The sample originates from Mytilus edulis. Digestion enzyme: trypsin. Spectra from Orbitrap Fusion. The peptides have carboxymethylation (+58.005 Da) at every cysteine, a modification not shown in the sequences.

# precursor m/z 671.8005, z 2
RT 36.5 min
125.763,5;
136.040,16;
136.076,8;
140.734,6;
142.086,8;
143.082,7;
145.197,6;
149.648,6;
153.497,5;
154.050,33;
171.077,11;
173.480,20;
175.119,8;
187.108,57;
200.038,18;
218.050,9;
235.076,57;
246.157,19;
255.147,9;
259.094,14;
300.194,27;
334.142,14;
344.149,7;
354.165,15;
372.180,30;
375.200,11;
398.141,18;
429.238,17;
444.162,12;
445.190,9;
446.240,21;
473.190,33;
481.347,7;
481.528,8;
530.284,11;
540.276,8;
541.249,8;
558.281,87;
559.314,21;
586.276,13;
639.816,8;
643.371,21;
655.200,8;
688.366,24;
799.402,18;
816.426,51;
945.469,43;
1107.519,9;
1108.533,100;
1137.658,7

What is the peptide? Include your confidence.
  SM[Oxidation]YEQELAEAR [99%]

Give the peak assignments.
136.08	Y immonium
171.08	b_2-CH4SO
175.12	y_1
235.08	b_2
246.16	y_2
334.14	b_3-CH4SO
375.20	y_3
398.14	b_3
446.24	y_4
688.37	y_6
799.40	y_7-NH3
816.43	y_7
945.47	y_8
1108.53	y_9

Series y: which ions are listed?
y1, y2, y3, y4, y6, y7, y8 and y9.

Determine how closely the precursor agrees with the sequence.
m/z (calc) = 671.8008; error = -0.5 ppm.

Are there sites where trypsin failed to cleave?
No site was missed.